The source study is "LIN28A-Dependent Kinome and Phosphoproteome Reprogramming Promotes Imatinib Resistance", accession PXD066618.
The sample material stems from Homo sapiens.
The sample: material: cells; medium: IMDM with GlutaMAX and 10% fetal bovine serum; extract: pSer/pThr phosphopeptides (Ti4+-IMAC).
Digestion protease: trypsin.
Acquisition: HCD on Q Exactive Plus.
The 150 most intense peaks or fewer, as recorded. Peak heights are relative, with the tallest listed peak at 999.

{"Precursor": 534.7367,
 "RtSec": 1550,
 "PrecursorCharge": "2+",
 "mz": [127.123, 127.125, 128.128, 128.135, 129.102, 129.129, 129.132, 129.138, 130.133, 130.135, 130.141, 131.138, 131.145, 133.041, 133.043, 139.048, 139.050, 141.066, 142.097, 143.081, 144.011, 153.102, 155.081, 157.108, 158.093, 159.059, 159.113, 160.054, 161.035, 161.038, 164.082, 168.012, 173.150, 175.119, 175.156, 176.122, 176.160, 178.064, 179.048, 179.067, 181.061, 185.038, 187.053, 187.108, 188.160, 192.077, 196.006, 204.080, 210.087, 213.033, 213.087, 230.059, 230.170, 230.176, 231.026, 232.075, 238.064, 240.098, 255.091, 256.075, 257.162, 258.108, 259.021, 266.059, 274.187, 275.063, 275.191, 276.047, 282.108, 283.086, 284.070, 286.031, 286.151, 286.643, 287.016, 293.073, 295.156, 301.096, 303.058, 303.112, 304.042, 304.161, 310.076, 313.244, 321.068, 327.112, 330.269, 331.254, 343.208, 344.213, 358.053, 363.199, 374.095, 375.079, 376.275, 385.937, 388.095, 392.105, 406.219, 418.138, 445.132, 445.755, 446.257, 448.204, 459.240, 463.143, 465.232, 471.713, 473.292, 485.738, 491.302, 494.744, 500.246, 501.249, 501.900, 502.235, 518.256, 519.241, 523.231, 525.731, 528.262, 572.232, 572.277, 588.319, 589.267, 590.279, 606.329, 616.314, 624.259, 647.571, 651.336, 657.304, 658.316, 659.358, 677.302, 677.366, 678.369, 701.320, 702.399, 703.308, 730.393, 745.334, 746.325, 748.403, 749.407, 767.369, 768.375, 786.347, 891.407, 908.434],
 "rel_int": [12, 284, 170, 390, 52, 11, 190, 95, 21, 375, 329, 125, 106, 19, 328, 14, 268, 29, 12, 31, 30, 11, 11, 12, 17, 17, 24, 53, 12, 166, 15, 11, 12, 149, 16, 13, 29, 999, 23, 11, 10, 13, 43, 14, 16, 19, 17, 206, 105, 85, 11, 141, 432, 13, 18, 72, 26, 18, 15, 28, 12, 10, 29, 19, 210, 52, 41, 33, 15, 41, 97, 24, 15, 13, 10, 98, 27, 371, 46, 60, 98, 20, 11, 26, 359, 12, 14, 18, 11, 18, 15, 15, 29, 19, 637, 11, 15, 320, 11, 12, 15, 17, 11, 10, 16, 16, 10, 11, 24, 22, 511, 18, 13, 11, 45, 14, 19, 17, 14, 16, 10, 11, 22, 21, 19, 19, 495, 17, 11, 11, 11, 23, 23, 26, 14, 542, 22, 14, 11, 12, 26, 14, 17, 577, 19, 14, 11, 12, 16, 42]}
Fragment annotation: 376.28 (y1 +K[+229.1629]), 491.30 (y2 +D), 606.33 (y3 +D), 677.37 (y4 +A), 748.40 (y5 +A), 908.43 (y6 +C[+57.0215]), 321.07 (b2 +C[+57.0215]C[+57.0215]), 392.11 (b3 +A), 463.14 (b4 +A), 473.29 (y2-18), 588.32 (y3-18), 659.36 (y4-18), 730.39 (y5-18), 891.41 (y6-17), 303.06 (b2-18), 374.10 (b3-18), 445.13 (b4-18), 133.04 (a1), 293.07 (a2), 525.73 (precursor-18^2), 143.08 (int AA), 204.08 (int C[+57.0215]A-28), 232.08 (int C[+57.0215]A), 258.11 (int AAD), 303.11 (int C[+57.0215]AA), 418.14 (int C[+57.0215]AAD), 230.17 (tag ion), 127.12 (reporter), 127.13 (reporter), 128.13 (reporter), 128.14 (reporter), 129.13 (reporter), 129.13 (reporter), 129.14 (reporter), 130.13 (reporter), 130.14 (reporter), 130.14 (reporter), 131.14 (reporter), 131.15 (reporter), 678.37 (y4 iso1), 749.41 (y5 iso1)
Call: C[+57.0215]C[+57.0215]AADDK[+229.1629]
ID confidence: 99%
Alternatives: none
Calculated mass: 1067.4579 Da
Precursor mass error: +0.9 ppm
Source protein: Albumin (ALB, P02769)
Order taken from the database: none